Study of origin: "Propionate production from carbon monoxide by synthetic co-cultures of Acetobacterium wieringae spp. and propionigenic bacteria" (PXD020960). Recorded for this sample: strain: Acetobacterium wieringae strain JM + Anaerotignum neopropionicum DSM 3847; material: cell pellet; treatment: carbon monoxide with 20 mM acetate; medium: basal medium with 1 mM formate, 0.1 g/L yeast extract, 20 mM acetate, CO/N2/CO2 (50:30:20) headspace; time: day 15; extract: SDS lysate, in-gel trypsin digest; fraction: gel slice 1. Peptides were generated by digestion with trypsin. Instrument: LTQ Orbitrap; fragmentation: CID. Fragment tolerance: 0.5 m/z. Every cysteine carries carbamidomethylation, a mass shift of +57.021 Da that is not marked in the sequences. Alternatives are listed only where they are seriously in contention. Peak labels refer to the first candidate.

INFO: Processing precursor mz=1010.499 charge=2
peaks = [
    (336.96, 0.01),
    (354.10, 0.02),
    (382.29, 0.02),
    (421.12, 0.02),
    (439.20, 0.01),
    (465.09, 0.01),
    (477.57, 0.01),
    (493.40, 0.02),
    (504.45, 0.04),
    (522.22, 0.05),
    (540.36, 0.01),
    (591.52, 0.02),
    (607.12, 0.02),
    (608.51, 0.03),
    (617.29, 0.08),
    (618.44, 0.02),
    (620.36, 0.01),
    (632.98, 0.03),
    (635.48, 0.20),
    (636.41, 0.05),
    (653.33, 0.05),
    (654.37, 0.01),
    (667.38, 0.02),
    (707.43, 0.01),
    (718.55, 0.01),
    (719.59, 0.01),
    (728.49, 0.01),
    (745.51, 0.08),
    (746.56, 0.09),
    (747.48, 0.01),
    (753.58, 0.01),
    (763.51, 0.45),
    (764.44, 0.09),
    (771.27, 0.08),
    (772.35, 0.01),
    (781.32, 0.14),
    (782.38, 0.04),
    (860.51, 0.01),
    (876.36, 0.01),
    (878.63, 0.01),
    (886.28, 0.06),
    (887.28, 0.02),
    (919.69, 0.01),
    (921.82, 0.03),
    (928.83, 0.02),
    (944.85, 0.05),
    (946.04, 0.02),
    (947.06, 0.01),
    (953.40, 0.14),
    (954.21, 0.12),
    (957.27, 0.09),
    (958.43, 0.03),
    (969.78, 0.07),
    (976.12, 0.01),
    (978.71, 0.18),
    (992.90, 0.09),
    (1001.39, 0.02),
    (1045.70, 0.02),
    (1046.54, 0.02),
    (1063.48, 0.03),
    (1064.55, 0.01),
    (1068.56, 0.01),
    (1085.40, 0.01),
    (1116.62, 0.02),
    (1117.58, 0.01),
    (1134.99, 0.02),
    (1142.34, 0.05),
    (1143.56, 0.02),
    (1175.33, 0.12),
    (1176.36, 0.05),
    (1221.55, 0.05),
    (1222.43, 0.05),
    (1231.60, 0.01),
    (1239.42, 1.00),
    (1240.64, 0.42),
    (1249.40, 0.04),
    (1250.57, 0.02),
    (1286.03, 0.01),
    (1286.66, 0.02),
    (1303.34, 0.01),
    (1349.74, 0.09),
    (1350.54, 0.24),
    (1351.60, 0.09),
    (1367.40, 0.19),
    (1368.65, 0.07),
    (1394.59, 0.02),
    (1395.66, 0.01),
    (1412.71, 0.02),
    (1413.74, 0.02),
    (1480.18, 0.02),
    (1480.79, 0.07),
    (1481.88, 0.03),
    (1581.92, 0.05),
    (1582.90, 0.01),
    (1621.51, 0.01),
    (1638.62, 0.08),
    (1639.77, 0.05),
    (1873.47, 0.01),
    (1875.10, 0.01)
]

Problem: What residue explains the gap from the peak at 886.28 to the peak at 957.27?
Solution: The match is alanine (A): gap 70.99, residue mass 71.04.

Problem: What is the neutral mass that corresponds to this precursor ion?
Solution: Multiplying (m/z − 1.00728) by 2 gives a neutral mass of 2018.983 Da.

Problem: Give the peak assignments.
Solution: 771.27 y6; 886.28 y7; 957.27 y8; 1085.40 y9; 1142.34 y10; 1239.42 y11; 1367.40 y12; 1638.62 y15; 953.40 y18++; 653.33 b8; 781.32 b9; 1063.48 b12; 1249.40 b14; 1412.71 b15; 1222.43 y11-NH3; 1350.54 y12-NH3; 522.22 b7-H2O; 654.37 b8 isotope; 772.35 y6 isotope; 782.38 b9 isotope; 887.28 y7 isotope; 958.43 y8 isotope; 1064.55 b12 isotope; 1250.57 b14 isotope; 1351.60 y12-NH3 isotope; 1413.74 b15 isotope; 1639.77 y15 isotope

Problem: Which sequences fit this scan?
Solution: GGPGLGTIQPGQADYNM(ox)TVK - very high, 99%

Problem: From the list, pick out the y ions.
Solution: y6, y7, y8, y9, y10, y11, y12, y15 and y18.

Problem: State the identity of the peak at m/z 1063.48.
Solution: The ion at m/z 1063.48 is b12, corresponding to the first 12 residues (GGPGLGTIQPGQ), charge 1+.

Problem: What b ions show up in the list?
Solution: b8, b9, b12, b14 and b15.

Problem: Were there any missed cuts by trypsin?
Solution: None present.